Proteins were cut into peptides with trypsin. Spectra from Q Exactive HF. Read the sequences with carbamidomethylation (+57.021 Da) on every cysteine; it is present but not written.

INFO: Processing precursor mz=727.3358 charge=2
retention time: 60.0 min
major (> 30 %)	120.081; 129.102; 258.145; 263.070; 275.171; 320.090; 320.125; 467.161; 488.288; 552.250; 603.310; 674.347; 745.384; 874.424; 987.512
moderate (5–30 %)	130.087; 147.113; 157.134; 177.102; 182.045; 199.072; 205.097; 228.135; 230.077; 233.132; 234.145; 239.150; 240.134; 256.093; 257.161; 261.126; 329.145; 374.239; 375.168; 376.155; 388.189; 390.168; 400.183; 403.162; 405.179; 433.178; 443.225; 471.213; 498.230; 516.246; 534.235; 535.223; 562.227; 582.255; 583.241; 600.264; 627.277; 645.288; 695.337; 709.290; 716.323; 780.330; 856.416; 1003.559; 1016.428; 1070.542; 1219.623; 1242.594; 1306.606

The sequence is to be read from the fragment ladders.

With a charge of 2+, the precursor at m/z 727.3358 amounts to 1452.657 Da as a neutral molecule.

y fragments, read from the C-terminus, starting with one water and one proton (19.018):
y1 147.113: +128.095 = K
y2 275.171: +128.058 = Q
y3 374.239: +99.068 = V
y4 488.288: +114.049 = N
y5 603.310: +115.022 = D
y6 674.347: +71.037 = A
y7 745.384: +71.037 = A
y8 874.424: +129.040 = E
y9 987.512: +113.088 = L/I
y? 1306.606: +319.094 = a gap, not read here
Going from the last y ion to the whole peptide (MH+): 147.06 = F

The b ions, taken from the N-terminus, build up from a proton (1.007):
b2 205.097: +204.090 = a mass that would fit F + G
b3 320.125: +115.028 = D
b4 467.161: +147.036 = M(+15.99)
b6 709.290: +242.129 = a mass that would fit E + L/I, or K + N
b7 780.330: +71.040 = A

b 205.097 plus y 1306.606 differs from the neutral mass plus two protons by 57.03 = G

This spectrum was matched to FGDM(+15.99)LEAADNVQK, which has a computed mass of 1452.655 Da. The masses do not tell L from I, so that choice is not read from the ladders.

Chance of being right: 0.99
Assigned peaks: 147.113 = y1 | 275.171 = y2 | 374.239 = y3 | 488.288 = y4 | 603.310 = y5 | 674.347 = y6 | 745.384 = y7 | 874.424 = y8 | 987.512 = y9 | 1306.606 = y12 | 205.097 = b2 | 320.125 = b3 | 467.161 = b4 | 709.290 = b6 | 780.330 = b7 | 129.102 = y1-H2O | 130.087 = y1-NH3 | 257.161 = y2-H2O | 258.145 = y2-NH3 | 856.416 = y8-H2O | 1070.542 = y10-CH4SO | 1242.594 = y12-CH4SO | 645.288 = y12-NH3++ | 403.162 = b4-CH4SO | 516.246 = b5-CH4SO | 716.323 = b7-CH4SO | 1016.428 = b10-CH4SO | 177.102 = a2 | 695.337 = precursor-CH4SO++ | 228.135 = int VQ | 230.077 = int DN | 233.132 = int M(+15.99)L-CO | 261.126 = int M(+15.99)L | 263.070 = int DM(+15.99) | 320.090 = int GDM(+15.99) | 329.145 = int DNV | 376.155 = int DM(+15.99)L | 390.168 = int M(+15.99)LE | 400.183 = int ADNV | 433.178 = int GDM(+15.99)L | 120.081 = F immonium